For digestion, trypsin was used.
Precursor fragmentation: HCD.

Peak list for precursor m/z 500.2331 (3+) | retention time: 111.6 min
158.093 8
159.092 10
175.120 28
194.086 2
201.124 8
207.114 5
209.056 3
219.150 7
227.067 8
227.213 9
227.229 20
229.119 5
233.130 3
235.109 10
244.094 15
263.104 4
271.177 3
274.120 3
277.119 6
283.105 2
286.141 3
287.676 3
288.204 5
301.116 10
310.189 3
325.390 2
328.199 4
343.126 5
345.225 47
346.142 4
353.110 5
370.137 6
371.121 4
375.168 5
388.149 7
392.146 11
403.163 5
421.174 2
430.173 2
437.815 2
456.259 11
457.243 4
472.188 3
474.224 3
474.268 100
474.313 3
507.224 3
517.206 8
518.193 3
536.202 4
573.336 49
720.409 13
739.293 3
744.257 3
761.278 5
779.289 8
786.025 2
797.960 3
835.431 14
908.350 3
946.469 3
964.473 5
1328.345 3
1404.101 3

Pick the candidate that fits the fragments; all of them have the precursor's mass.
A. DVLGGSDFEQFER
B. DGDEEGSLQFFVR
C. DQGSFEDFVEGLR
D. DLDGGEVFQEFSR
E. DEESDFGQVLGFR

C (DQGSFEDFVEGLR). Match counts for b and y ions: 1 for A, 1 for B, 12 for C, 2 for D and 1 for E.

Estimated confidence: 99%
Interpreted peaks:
158.09  y1-NH3
175.12  y1
201.12  int(VE-CO)
207.11  int(SF-CO)
227.07  b2-NH3
229.12  int(VE)
235.11  int(SF)
244.09  b2
263.10  int(DF)
271.18  y2-NH3
277.12  int(FE)
283.11  b3-H2O
286.14  int(VEG)
288.20  y2
301.12  b3
328.20  y3-NH3
345.23  y3
370.14  b4-H2O
371.12  b4-NH3
388.15  b4
392.15  int(FED)
421.17  int(GSFE)
456.26  y4-H2O
457.24  y4-NH3
474.22  y8-NH3++
474.27  y4
517.21  b5-H2O
518.19  b5-NH3
573.34  y5
720.41  y6
761.28  b7-H2O
779.29  b7
835.43  y7
908.35  b8-H2O
946.47  y8-H2O
964.47  y8